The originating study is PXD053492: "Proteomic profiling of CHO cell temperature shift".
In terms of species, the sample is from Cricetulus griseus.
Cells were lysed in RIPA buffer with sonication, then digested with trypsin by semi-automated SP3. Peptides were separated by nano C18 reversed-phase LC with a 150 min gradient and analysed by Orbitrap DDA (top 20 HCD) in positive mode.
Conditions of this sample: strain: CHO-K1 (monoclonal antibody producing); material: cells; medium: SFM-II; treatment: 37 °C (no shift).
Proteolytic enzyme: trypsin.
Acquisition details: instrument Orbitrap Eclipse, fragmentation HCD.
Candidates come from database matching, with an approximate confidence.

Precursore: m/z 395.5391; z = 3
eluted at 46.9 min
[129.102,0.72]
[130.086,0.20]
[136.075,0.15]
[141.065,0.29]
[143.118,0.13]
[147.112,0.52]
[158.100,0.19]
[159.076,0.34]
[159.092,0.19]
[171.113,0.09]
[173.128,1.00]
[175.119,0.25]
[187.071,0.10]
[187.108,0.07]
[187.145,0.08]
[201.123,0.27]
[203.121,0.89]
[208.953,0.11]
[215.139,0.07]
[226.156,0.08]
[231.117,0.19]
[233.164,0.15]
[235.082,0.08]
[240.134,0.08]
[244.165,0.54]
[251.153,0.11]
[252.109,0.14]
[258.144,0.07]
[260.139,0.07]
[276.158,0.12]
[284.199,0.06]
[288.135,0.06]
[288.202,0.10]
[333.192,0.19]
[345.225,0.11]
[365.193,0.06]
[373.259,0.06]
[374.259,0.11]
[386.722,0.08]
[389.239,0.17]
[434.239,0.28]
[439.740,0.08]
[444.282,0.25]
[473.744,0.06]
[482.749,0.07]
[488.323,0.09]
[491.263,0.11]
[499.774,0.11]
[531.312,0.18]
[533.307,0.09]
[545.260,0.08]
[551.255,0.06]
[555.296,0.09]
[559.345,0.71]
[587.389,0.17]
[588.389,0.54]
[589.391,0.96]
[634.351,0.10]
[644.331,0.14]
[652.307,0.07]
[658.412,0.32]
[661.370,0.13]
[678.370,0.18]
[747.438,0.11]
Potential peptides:
* GENHLTVTWK (prob. 99%)
Monoisotopic mass: 1183.5986 Da; Precursor mass error: -2.6 ppm; Share of listed intensity explained: 24%; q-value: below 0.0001; Precursor neutral mass: 1183.595 Da; Residues the ladder does not order: G1-E2, N3-H4
Annotated peaks:
[129.102,0.72] [y1-H2O]
[130.086,0.20] [y1-NH3]
[136.075,0.15] [unassigned]
[141.065,0.29] [unassigned]
[143.118,0.13] [unassigned]
[147.112,0.52] [y1]
[158.100,0.19] [unassigned]
[159.076,0.34] [a2]
[159.092,0.19] [W immonium]
[171.113,0.09] [unassigned]
[173.128,1.00] [unassigned]
[175.119,0.25] [unassigned]
[187.071,0.10] [b2]
[187.108,0.07] [unassigned]
[187.145,0.08] [unassigned]
[201.123,0.27] [unassigned]
[203.121,0.89] [unassigned]
[208.953,0.11] [unassigned]
[215.139,0.07] [unassigned]
[226.156,0.08] [unassigned]
[231.117,0.19] [unassigned]
[233.164,0.15] [unassigned]
[235.082,0.08] [unassigned]
[240.134,0.08] [unassigned]
[244.165,0.54] [unassigned]
[251.153,0.11] [unassigned]
[252.109,0.14] [unassigned]
[258.144,0.07] [unassigned]
[260.139,0.07] [unassigned]
[276.158,0.12] [unassigned]
[284.199,0.06] [unassigned]
[288.135,0.06] [unassigned]
[288.202,0.10] [unassigned]
[333.192,0.19] [y2]
[345.225,0.11] [unassigned]
[365.193,0.06] [unassigned]
[373.259,0.06] [unassigned]
[374.259,0.11] [unassigned]
[386.722,0.08] [unassigned]
[389.239,0.17] [unassigned]
[434.239,0.28] [y3]
[439.740,0.08] [unassigned]
[444.282,0.25] [unassigned]
[473.744,0.06] [unassigned]
[482.749,0.07] [unassigned]
[488.323,0.09] [unassigned]
[491.263,0.11] [y8-NH3++]
[499.774,0.11] [y8++]
[531.312,0.18] [unassigned]
[533.307,0.09] [y4]
[545.260,0.08] [unassigned]
[551.255,0.06] [b5]
[555.296,0.09] [unassigned]
[559.345,0.71] [unassigned]
[587.389,0.17] [unassigned]
[588.389,0.54] [unassigned]
[589.391,0.96] [unassigned]
[634.351,0.10] [y5]
[644.331,0.14] [unassigned]
[652.307,0.07] [b6]
[658.412,0.32] [unassigned]
[661.370,0.13] [unassigned]
[678.370,0.18] [unassigned]
[747.438,0.11] [y6]